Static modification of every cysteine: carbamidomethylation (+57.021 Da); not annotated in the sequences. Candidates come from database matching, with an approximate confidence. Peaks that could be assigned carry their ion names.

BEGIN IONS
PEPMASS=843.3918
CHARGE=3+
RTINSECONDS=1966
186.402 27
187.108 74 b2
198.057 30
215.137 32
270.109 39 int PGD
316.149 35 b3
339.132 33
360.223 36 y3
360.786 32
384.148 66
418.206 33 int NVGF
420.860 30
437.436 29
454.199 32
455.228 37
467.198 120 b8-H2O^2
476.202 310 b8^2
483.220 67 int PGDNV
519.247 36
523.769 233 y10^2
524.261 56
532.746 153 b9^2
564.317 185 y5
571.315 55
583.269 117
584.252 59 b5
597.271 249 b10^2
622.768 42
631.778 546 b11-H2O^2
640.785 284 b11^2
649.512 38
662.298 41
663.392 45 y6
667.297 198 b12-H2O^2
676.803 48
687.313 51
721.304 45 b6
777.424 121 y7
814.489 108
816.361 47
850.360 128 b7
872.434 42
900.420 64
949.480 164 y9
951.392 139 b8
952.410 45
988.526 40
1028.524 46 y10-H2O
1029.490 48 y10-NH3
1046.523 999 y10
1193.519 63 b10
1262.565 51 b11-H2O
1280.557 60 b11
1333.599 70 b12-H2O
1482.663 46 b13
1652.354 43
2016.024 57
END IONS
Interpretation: SVEMHHETLESAMPGDNVGFNVK
Chance of being right: 0.99
Modified residues: none
Calculated monoisotopic mass: 2527.1472 Da
Precursor error: +2.5 ppm
Cleavages seen: 15 of 22
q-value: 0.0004
Precursor neutral mass: 2527.154 Da

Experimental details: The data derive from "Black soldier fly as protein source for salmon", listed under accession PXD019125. This one is from Salmo salar. Experimental condition: material: skin mucus; time: 7 weeks of feeding. Cleaved with trypsin. The instrument in this experiment was Q Exactive; ions were fragmented by HCD.